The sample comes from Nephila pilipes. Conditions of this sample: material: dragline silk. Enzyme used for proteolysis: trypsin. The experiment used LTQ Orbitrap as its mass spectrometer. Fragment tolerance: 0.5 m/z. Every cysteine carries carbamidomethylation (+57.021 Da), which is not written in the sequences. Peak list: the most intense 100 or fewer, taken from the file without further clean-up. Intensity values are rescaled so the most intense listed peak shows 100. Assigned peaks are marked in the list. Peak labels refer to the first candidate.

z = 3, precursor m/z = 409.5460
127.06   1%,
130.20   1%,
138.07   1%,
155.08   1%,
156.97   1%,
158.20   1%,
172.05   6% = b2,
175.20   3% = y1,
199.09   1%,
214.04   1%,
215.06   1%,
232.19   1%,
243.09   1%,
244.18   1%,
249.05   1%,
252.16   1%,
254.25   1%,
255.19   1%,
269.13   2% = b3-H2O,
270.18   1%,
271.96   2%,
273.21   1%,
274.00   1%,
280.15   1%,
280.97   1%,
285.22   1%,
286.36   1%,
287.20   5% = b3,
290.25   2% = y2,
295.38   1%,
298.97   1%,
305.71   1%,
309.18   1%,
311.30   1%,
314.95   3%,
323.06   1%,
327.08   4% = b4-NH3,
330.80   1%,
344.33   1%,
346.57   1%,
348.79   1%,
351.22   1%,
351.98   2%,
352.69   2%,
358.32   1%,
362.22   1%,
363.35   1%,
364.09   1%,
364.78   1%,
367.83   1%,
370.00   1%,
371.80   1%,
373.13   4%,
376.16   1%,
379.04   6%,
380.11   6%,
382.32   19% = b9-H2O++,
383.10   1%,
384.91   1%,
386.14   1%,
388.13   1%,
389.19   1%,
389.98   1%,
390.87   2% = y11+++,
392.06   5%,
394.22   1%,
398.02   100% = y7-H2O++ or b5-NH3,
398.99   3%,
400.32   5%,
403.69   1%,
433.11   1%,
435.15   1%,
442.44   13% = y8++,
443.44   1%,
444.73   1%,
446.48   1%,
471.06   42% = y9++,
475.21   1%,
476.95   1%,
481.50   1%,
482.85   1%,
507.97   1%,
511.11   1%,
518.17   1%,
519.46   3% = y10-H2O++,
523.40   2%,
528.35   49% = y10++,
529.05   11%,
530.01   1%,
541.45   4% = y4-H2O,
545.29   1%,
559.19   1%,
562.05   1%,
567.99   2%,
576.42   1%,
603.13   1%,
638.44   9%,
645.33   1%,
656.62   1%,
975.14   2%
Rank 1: GNDGAPGVIRN(+0.98)R
Confidence in the match: firm, 99%
Bond coverage: 6 of 11
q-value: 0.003
Source protein: Uncharacterized protein (NPIL_72661, A0A8X6MMH5)
Location: 507-518
Observed mass: 1225.616 Da
Stretches of unproven order: A5-R10